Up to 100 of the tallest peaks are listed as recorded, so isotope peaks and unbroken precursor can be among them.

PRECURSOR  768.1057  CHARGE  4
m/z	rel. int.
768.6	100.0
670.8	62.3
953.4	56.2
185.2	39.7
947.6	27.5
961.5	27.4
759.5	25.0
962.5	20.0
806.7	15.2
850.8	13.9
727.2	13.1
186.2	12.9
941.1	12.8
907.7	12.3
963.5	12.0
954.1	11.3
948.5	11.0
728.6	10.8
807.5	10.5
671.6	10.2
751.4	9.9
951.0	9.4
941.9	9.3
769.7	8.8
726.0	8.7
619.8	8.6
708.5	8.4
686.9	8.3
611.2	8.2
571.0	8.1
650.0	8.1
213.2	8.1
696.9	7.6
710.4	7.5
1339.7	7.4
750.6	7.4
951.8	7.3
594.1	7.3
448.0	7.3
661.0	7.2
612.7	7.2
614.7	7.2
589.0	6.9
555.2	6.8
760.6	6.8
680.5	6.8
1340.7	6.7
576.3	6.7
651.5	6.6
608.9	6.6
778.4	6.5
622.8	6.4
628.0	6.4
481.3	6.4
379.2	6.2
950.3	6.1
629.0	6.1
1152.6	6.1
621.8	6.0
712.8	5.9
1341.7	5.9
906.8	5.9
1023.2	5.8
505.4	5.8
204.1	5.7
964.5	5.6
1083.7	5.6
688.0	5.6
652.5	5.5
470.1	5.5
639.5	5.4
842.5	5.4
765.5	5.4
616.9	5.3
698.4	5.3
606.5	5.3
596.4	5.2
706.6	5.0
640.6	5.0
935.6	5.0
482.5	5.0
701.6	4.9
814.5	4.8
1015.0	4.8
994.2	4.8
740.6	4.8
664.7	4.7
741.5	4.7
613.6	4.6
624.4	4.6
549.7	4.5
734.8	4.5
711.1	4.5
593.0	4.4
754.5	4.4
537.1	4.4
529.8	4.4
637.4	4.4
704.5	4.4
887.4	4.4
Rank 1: LVPRPGSGSSSGSSNSGSQ(deam)PGSHPGSQSGSGER
How sure: 35%
Alternatives: LVPRPGSGSSSGSSNSGSQPGSHPGSQSGSGER isolated at M+1 (prob. 20%)
Explained peaks for the leading candidate: a2 = 185.2, b2 = 213.2, y4 = 448.0, y5 = 505.4, y11^2 = 549.7, y24^3 = 740.6, y16^2 = 778.4, y17^2 = 806.7, y8 = 807.5, y19^2 = 907.7, y20^2 = 951.0, y31^3 = 953.4, y10 = 961.5, y10 isotope = 962.5, y22^2 = 1023.2, b13-NH3 = 1152.6, y14 = 1339.7, y14 isotope = 1340.7

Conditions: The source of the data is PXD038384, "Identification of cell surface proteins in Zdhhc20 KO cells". The biological material was derived from Mus musculus. Cell surface proteins biotinylated with Sulfo-NHS-SS-biotin and enriched, then digested; about 1 µg loaded on Evotips and separated on an Evosep One (15 cm column, 44 min) coupled to an Orbitrap Fusion Lumos, positive mode, with ion trap CID MS2. Experimental condition: material: pancreatic cancer cells; genotype: wild type (parental); extract: cell surface biotinylation enrichment. The digestion used trypsin. MS2 spectra: HCD, acquired on Orbitrap Fusion Lumos. Fragments were measured at unit resolution, so match them within 0.5 m/z.